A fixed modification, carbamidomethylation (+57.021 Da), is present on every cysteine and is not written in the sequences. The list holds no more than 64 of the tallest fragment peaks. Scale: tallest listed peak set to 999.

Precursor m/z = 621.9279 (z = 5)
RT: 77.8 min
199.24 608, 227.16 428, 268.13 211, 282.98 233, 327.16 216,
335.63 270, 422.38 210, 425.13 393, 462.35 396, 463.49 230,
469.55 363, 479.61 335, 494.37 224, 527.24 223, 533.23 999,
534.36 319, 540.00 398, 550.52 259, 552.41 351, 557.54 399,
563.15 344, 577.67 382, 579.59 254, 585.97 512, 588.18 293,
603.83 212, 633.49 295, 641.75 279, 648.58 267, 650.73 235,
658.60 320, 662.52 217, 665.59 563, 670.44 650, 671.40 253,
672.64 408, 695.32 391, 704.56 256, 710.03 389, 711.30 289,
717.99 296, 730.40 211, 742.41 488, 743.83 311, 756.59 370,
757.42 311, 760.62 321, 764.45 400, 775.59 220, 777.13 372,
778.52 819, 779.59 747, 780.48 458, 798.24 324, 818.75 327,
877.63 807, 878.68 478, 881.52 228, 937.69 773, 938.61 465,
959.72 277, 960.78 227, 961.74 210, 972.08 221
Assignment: unknown
Observed mass: 3104.603 Da

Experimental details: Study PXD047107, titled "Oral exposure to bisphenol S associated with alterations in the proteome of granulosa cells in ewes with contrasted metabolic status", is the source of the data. The material is from Ovis aries. Sample conditions: strain: Ile-de-France; material: granulosa cells from preovulatory follicles; fraction: gel band 4. Digestion was done with trypsin. The mass spectrometer used for acquisition was LTQ Orbitrap Velos. Expect fragment mass errors of up to 0.5 m/z.